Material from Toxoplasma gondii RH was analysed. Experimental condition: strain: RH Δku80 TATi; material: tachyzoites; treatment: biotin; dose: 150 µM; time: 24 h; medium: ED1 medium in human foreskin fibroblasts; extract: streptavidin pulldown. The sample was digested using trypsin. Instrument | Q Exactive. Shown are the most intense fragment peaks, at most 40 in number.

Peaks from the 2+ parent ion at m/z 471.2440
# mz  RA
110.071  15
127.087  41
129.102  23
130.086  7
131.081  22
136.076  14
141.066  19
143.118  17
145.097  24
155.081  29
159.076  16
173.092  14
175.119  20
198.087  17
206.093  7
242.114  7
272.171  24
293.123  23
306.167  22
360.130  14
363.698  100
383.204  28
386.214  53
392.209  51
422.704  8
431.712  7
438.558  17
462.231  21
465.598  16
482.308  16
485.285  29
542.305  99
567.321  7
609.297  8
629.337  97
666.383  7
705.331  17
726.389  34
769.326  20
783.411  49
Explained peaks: [(127.087, "int. GP-CO"), (131.081, "a2"), (141.066, "b2-H2O"), (155.081, "int. GP"), (159.076, "b2"), (175.119, "y1"), (198.087, "b3-H2O"), (242.114, "int. GPS"), (272.171, "y2"), (306.167, "y6-H2O^2"), (363.698, "y7^2"), (383.204, "y8-H2O^2"), (386.214, "y3"), (392.209, "y8^2"), (485.285, "y4"), (542.305, "y5"), (629.337, "y6"), (726.389, "y7"), (783.411, "y8")]
Sequence: GTGPSGVNPR [99%]
Modified residues: none | Monoisotopic mass: 940.4726 Da | Mass error: +0.9 ppm | Share of listed intensity explained: 71% | Taxon: Toxoplasma gondii | Observed mass: 940.473 Da | Order taken from the database: G1-T2